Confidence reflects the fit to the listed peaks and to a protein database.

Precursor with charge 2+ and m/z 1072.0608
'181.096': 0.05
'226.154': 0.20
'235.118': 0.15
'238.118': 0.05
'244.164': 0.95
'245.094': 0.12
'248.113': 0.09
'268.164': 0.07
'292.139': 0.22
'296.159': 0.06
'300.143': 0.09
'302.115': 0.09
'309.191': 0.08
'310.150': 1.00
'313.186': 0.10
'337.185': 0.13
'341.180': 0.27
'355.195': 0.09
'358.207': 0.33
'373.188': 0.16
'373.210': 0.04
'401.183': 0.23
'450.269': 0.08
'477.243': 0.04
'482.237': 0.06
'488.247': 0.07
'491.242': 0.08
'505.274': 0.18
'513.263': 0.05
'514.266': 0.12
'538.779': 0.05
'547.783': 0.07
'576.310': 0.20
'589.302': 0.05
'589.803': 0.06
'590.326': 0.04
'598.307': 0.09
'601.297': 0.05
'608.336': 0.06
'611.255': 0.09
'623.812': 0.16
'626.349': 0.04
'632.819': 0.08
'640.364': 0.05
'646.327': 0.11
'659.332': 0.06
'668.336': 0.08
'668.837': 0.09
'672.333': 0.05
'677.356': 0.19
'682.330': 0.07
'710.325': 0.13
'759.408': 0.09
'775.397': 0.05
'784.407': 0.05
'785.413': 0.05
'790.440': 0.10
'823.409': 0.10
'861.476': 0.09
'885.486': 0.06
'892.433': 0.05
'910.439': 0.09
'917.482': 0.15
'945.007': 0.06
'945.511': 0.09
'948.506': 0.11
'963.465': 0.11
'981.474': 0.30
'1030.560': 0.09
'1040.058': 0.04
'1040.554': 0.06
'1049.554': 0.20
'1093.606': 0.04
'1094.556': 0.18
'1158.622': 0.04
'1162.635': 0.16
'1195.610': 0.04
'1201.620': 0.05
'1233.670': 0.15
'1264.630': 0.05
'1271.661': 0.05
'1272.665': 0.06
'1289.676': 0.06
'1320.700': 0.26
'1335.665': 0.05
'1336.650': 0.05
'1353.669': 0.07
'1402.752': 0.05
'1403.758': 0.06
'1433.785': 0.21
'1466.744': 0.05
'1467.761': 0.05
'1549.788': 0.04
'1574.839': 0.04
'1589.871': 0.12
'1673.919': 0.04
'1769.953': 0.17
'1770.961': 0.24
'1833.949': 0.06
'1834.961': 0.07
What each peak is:
244.164: y2
358.207: y3
505.274: y4
576.310: y5
677.356: y6
790.440: y7
861.476: y8
948.506: y9
1049.554: y10
1162.635: y11
1233.670: y12
1320.700: y13
1433.785: y14
1589.871: y16
1833.949: y18
917.482: y18++
310.150: b3
611.255: b6
710.325: b7
823.409: b8
910.439: b9
981.474: b10
491.242: b10++
1094.556: b11
547.783: b11++
1195.610: b12
598.307: b12++
1353.669: b14
1466.744: b15
784.407: b16++
226.154: y2-H2O
341.180: y3-NH3
488.247: y4-NH3
608.336: y12-H2O++
885.486: y18-CH4SO++
292.139: b3-H2O
646.327: b7-CH4SO
759.408: b8-CH4SO
892.433: b9-H2O
963.465: b10-H2O
482.237: b10-H2O++
1030.560: b11-CH4SO
538.779: b11-H2O++
589.302: b12-H2O++
1264.630: b13-H2O
632.819: b13-H2O++
1289.676: b14-CH4SO
1335.665: b14-H2O
668.336: b14-H2O++
1402.752: b15-CH4SO
1549.788: b16-H2O
775.397: b16-H2O++
1574.839: b17-CH4SO
682.330: a7
1040.058: parent-CH4SO++
235.118: int(HP)
245.094: int(PM(ox))
302.115: int(PM(ox)G)
401.183: int(PM(ox)GV)
514.266: int(PM(ox)GVL)
601.297: int(PM(ox)GVLS)
589.803: b12-H2O++ isotope
668.837: b14-H2O++ isotope
1040.554: parent-CH4SO++ isotope
1403.758: b15-CH4SO isotope
1834.961: y18 isotope
First choice: TAHPM(ox)GVLSALTSALTAFNPK - 99%
Modified residues: oxidation on M5
Calculated mass: 2142.1143 Da
Share of listed intensity explained: 78%
Protein match: Citrate synthase (Fjoh_0367, A5FN11)
Location: 127-147
Protein's organism: Flavobacterium johnsoniae
Neutral mass: 2142.107 Da
Order taken from the database: T1-H3, P4-M5, P20-K21

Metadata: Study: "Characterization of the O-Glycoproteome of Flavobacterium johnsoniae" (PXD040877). Origin (species): Flavobacterium johnsoniae UW101. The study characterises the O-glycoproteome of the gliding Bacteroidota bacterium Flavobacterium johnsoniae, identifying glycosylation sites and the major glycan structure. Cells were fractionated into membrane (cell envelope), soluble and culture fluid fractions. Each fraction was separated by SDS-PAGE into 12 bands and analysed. Recorded for this sample: strain: UW101; material: soluble fraction; extract: SDS-PAGE gel bands, trypsin digest. The protein sample was treated with trypsin for digestion. Instrument: Orbitrap Fusion Lumos.